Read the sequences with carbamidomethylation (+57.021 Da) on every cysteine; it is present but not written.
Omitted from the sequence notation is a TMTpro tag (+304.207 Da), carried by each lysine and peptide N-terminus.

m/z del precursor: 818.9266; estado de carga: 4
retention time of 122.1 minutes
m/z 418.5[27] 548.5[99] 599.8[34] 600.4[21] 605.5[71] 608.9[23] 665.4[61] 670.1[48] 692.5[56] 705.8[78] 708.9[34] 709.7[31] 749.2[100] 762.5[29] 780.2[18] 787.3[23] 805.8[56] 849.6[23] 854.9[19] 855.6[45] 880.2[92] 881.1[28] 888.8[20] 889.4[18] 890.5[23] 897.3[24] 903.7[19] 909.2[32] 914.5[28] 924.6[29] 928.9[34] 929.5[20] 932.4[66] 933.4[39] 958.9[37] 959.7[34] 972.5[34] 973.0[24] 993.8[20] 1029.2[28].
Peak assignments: 548.5 y2, 605.5 y3, 692.5 y4, 670.1 y10(2+), 805.8 y13(2+), 928.9 y15(2+), 972.5 y16(2+), 1029.2 y17(2+), 418.5 b1, 889.4 b14(2+), 932.4 b15(2+), 880.2 b14-H2O(2+)
Sequence: LPSNVDQSALSCSLSAD[-18.0106]GMLTFSGPK (less likely, 15%); or LPSNVDQSALSCSLSADGMLT[-18.0106]FSGPK (less likely, 15%)
Localization is not certain.
Observed mass: 3271.677 Da

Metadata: The sample originates from Mus musculus. Experimental condition: material: retina; mixed conditions: nine mouse strains at 4, 12 and 18 months, both sexes, plus pooled carrier channel. For digestion, trypsin was used. Fragmentation was carried out by CID, with Orbitrap Eclipse as the instrument. Fragment masses are of low resolution, good to about 0.5 m/z.